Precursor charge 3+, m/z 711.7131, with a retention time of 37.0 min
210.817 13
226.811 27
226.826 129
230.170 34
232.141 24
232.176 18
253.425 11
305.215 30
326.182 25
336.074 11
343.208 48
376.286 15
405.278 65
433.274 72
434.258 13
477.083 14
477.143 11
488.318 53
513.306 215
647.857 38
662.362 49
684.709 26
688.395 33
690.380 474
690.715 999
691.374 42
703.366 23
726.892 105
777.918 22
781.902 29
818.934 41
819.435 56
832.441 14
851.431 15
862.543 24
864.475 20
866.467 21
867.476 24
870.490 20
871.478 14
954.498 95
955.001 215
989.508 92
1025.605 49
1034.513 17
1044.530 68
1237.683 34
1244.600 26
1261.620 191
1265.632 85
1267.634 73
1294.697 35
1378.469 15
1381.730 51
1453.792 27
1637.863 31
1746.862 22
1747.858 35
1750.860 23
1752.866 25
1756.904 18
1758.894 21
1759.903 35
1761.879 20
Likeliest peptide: [+304.2071]-QM[+15.9949]TASGPDYSK[+304.2071]PAR
Probability: 99%
Modified residues: a TMTpro tag on the N-terminus, oxidation on M2 and a TMTpro tag on K11 | Precursor error: -0.3 ppm | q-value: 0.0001 | Organism: Bdellovibrio bacteriovorus | Precursor neutral mass: 2132.117 Da
Peaks accounted for: tag ion (305.215); y3-NH3+ (326.182); y3+ (343.208); a1+ (405.278); b1+ (433.274); y6++ (513.306); y9++ (647.857); b4-CH4SO+ (688.395); precursor-CH4SO+++ (690.380); precursor-CH4SO+++ M+1 (690.715); y10++ (691.374); y11++ (726.892); y5+ (862.543); y6+ (1025.605); b8-CH4SO+ (1044.530); y8+ (1237.683); y9+ (1294.697); y10+ (1381.730)

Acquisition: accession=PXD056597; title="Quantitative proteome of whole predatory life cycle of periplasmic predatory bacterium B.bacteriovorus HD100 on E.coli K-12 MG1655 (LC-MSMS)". The sample is from Bdellovibrio bacteriovorus HD100. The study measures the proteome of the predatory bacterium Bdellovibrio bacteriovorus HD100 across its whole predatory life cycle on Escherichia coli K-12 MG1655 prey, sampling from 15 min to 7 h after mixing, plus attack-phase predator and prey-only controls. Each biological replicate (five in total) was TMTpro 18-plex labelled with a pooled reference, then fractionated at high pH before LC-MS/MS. Recorded for this sample: strain: HD100 and K-12 MG1655; material: cell pellet; genotype: wild type; medium: Ca/HEPES buffer. Proteolysis: trypsin. The instrument in this experiment was Orbitrap Fusion Lumos.